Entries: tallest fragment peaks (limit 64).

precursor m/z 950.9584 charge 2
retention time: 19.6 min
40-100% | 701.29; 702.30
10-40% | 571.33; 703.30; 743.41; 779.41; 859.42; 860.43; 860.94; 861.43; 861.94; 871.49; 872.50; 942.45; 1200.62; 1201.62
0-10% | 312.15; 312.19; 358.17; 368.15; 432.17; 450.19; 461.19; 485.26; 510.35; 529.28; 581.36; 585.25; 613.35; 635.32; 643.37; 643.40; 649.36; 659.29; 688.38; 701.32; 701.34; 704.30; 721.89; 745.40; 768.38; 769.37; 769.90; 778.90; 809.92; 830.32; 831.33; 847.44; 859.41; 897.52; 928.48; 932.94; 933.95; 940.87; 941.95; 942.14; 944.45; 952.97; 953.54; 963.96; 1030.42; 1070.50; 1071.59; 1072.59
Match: ALKEEATKSIEPGSDYY
Match confidence: near certain
Modified residues: none | Elemental formula: C84H129N19O31 | Theoretical neutral mass: 1899.9102 Da | Mass error: -4.2 ppm | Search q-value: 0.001 | Precursor neutral mass: 1899.902 Da
Fragment annotation:
529.28	y_4-H2O+
571.33	b_5+
701.29	y_6+
743.41	b_7+
778.90	b_15++
830.32	y_7+
860.43	b_16++
871.49	b_8+
941.95	precursor-H2O++
1030.42	y_9+
1071.59	b_10+
1200.62	b_11+
1201.62	b_11+ 13C

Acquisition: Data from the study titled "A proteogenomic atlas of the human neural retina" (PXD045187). Organism of origin: Homo sapiens. Recorded for this sample: material: neural retina; clinical group: healthy (no visual impairment). Cleavage enzyme: chymotrypsin. The peptides were measured on timsTOF Pro 2. Low-resolution MS/MS; allow 0.5 m/z on fragment masses.